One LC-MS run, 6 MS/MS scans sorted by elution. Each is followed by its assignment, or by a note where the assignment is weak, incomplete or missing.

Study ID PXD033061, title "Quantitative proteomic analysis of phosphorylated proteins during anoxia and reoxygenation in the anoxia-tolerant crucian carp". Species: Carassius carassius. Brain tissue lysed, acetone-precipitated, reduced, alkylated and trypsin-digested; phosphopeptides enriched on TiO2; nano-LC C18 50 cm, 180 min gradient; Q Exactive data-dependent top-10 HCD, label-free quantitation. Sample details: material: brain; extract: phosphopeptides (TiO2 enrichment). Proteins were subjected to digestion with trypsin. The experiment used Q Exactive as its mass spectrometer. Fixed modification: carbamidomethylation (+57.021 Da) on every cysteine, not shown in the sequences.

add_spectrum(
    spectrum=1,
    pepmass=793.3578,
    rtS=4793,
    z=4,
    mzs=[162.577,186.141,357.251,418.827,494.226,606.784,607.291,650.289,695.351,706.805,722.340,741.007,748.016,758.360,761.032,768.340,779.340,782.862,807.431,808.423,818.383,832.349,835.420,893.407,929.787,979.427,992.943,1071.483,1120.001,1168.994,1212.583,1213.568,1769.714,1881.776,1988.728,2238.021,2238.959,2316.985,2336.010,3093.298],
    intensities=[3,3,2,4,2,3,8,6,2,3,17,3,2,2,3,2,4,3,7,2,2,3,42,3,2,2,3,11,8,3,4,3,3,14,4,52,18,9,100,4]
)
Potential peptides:
1. KYSDVEIPPSATGYSYAEDSDSGARS[Phospho]PLK 75%
2. KYSDVEIPPSATGYSYAEDS[Phospho]DSGARSPLK 5%
3. KYSDVEIPPSATGYSYAEDSDS[Phospho]GARSPLK 5%
These differ only in where the modification sits.
Fragment ions, taking the likeliest candidate: 2336.010 = y22 | 2238.021 = y22-H3PO4 | 835.420 = b7 | 2238.959 = y21 | 722.340 = b6 | 807.431 = a7 | 779.340 = y22 3+ | 706.805 = y13 2+ | 782.862 = y15-H3PO4 2+ | 357.251 = y3 | 494.226 = b4

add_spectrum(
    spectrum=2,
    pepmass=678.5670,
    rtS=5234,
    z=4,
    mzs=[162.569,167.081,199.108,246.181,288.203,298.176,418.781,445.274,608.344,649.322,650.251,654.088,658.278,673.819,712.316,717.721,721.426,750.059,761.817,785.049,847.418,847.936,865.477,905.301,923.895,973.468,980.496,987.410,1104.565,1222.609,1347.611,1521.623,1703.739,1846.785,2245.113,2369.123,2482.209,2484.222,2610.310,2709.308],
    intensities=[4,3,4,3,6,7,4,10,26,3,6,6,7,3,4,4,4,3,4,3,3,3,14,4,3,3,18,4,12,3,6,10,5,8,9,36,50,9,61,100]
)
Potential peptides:
1. HQDS[Phospho]LEDIAHTHGPLDGSLYAQVK 85%
2. HQDSLEDIAHT[Phospho]HGPLDGSLYAQVK 5%
These differ only in where the modification sits.
PTMs: phosphorylation on S4
Bond coverage: 8 of 23
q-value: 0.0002
Fragment ions, taking the likeliest candidate: 608.344 = y5 | 980.496 = y9 | 865.477 = y8 | 445.274 = y4 | 1521.623 = b13 | 1846.785 = b16 | 987.410 = b18-NH3 2+ | 712.316 = b13-H3PO4 2+ | 905.301 = b7 | 721.426 = y6 | 246.181 = y2 | 923.895 = b16 2+

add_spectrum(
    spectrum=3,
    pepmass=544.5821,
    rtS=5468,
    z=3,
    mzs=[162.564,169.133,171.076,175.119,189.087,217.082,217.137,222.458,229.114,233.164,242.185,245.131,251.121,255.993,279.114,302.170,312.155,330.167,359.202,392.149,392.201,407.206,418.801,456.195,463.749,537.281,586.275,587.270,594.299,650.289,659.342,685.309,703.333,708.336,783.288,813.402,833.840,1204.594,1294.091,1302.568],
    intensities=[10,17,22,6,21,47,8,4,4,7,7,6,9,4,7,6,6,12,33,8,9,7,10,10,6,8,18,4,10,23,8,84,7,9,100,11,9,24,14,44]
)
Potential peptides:
1. TDLMFLKPCS[Phospho]PSR 99%
PTMs: phosphorylation on S10
Bond coverage: 7 of 12
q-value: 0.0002
Fragment ions: 783.288 = y6 | 685.309 = y6-H3PO4 | 217.082 = b2 | 1302.568 = y10 | 359.202 = y3 | 1204.594 = y10-H3PO4 | 189.087 = a2 | 586.275 = y9 2+ | 330.167 = b3 | 813.402 = y7-H3PO4 | 456.195 = y7 2+ | 392.201 = internal LMF | 708.336 = y11 2+ | 537.281 = y9-H3PO4 2+ | 659.342 = y11-H3PO4 2+ | 392.149 = y6 2+ | 217.137 = internal LM-CO | 242.185 = internal LK | 407.206 = y7-H3PO4 2+ | 302.170 = a3 | 175.119 = y1 | 463.749 = y8-H3PO4 2+ | 245.131 = internal LM | 312.155 = b3-H2O

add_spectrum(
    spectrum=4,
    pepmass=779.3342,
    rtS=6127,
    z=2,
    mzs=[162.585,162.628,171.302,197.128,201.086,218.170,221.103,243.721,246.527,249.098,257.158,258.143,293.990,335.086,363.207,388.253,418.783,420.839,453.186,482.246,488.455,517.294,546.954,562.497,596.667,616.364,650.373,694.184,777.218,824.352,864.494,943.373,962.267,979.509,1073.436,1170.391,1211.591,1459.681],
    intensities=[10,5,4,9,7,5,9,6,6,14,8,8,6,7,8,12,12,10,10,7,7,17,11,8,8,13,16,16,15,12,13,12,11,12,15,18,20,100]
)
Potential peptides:
1. [Gln->pyro-Glu]-QHS[Phospho]YDTFVELQK 75%
2. [Gln->pyro-Glu]-QHSY[Phospho]DTFVELQK 25%
These differ only in where the modification sits.
Fragment ions, taking the likeliest candidate: 1211.591 = y10-H3PO4 | 1170.391 = b9 | 517.294 = y4 | 694.184 = b5 | 777.218 = b6-H2O | 249.098 = b2 | 616.364 = y5 | 864.494 = y7 | 979.509 = y8 | 388.253 = y3 | 221.103 = a2 | 258.143 = y2-NH3 | 257.158 = y2-H2O

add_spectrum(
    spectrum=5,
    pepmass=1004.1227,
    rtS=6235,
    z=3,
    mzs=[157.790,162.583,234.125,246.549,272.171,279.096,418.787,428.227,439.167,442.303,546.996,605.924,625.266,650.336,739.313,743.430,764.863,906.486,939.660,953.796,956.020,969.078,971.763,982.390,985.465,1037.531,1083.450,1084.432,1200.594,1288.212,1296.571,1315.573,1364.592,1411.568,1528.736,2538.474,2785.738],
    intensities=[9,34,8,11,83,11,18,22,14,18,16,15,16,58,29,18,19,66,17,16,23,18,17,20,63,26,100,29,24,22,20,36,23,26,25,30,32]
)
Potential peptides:
1. KTIVEATYMYDNVADNVTNENVSS[Phospho]PR 98%
PTMs: phosphorylation on S24
Bond coverage: 14 of 25
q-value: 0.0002
Fragment ions: 1083.450 = y9 | 272.171 = y2 | 906.486 = b8 | 985.465 = y9-H3PO4 | 739.313 = y6 | 1411.568 = y12 | 1037.531 = b9 | 1528.736 = b13 | 1200.594 = b10 | 428.227 = y4-H3PO4 | 1296.571 = y11 | 982.390 = y8 | 764.863 = b13 2+ | 442.303 = b4 | 743.430 = b7 | 625.266 = y5 | 439.167 = y3 | 279.096 = internal YD

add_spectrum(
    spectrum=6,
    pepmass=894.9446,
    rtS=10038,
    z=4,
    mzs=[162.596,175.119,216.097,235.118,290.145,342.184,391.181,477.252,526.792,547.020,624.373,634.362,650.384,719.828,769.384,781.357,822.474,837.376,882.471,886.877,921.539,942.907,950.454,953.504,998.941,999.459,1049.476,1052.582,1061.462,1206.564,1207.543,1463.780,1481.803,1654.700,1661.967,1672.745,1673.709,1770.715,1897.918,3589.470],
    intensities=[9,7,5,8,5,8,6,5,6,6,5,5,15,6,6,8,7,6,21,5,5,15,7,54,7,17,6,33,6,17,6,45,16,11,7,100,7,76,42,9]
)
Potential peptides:
1. MPIIQDALAVLTNTVIIPHSTWDVS[Phospho]PHQEDR 55%
2. MPIIQDALAVLTNTVIIPHS[Phospho]TWDVSPHQEDR 15%
3. MPIIQDALAVLTNTVIIPHST[Phospho]WDVSPHQEDR 15%
These differ only in where the modification sits.
Fragment ions, taking the likeliest candidate: 1672.745 = y14-H3PO4 | 1770.715 = y14 | 953.504 = b9 | 1463.780 = b14-H2O | 1052.582 = b10 | 882.471 = b8 | 1206.564 = y20 2+ | 1481.803 = b14 | 781.357 = y6 | 342.184 = b3 | 235.118 = internal PH | 175.119 = y1 | 998.941 = y16 2+ | 391.181 = y6 2+ | 769.384 = b7 | 719.828 = y12-H3PO4 2+ | 216.097 = internal TN | 290.145 = y2